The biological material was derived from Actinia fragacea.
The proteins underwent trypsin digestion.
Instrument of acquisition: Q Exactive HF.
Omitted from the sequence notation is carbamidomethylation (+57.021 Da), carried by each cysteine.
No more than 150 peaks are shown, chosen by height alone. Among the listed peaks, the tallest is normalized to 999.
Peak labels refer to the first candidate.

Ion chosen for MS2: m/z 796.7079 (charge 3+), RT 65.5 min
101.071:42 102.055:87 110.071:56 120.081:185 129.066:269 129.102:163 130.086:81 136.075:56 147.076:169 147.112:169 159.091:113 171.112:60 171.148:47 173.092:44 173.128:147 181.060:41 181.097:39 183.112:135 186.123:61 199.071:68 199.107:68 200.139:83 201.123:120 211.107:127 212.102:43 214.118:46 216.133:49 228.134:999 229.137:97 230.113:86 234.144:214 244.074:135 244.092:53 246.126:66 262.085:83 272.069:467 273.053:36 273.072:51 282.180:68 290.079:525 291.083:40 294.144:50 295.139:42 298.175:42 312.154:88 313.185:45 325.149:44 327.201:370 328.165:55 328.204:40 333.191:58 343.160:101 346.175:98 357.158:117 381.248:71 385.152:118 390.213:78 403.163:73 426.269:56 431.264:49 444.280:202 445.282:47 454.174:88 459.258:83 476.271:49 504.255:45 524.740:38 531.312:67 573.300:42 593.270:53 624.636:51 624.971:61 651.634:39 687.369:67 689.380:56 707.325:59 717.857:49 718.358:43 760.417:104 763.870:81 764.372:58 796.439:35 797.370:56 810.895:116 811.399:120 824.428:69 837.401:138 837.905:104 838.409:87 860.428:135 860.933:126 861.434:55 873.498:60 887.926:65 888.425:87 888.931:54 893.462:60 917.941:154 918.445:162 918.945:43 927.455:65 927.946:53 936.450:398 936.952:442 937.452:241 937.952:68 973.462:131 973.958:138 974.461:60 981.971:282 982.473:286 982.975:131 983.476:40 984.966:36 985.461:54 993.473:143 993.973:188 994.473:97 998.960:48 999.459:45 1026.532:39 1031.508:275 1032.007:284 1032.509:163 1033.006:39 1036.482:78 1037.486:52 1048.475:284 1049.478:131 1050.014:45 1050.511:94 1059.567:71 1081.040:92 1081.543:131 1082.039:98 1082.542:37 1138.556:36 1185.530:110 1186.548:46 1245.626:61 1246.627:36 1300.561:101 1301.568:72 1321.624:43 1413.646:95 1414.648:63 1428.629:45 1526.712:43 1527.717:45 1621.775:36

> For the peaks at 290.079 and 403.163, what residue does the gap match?
With a residue mass of 113.084, leucine or isoleucine (L/I) matches the gap of 113.084.

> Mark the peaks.
147.112 y1 +K, 234.144 y2 +S, 444.280 y4 +PL, 531.312 y5 +S, 1048.475 y9, 524.740 y9²⁺, 1185.530 y10 +H, 593.270 y10²⁺, 1300.561 y11 +D, 1413.646 y12 +I, 707.325 y12²⁺, 763.870 y13²⁺ +I, 837.401 y14²⁺ +F, 887.926 y15²⁺ +T, 936.450 y16²⁺ +P, 993.473 y17²⁺ +N, 1050.014 y18²⁺ +I, 290.079 b2 +EC, 403.163 b3 +I, 129.102 y1-H2O, 130.086 y1-NH3, 216.133 y2-H2O, 426.269 y4-H2O, 927.455 y16-H2O²⁺, 984.966 y17-NH3²⁺, 272.069 b2-H2O, 385.152 b3-H2O, 102.055 a1, 262.085 a2, 298.175 internal SPL, 328.165 internal PTF-H2O, 346.175 internal PTF, 459.258 internal PTFI, 687.369 internal PTFIID, 110.071 H immonium, 120.081 F immonium, 273.072 b2-H2O 13C, 291.083 b2 13C, 445.282 y4 13C, 764.372 y13²⁺ 13C, 837.905 y14²⁺ 13C, 838.409 y14²⁺ 13C2, 888.425 y15²⁺ 13C, 888.931 y15²⁺ 13C2, 936.952 y16²⁺ 13C, 937.452 y16²⁺ 13C2, 937.952 y16²⁺ 13C3, 985.461 y17-NH3²⁺ 13C, 993.973 y17²⁺ 13C, 994.473 y17²⁺ 13C2, 1049.478 y9 13C, 1050.511 y18²⁺ 13C, 1301.568 y11 13C, 1414.648 y12 13C

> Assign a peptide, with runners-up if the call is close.
  ECINPTFIIDHPECMSPLSK, very strong

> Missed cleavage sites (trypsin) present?
None.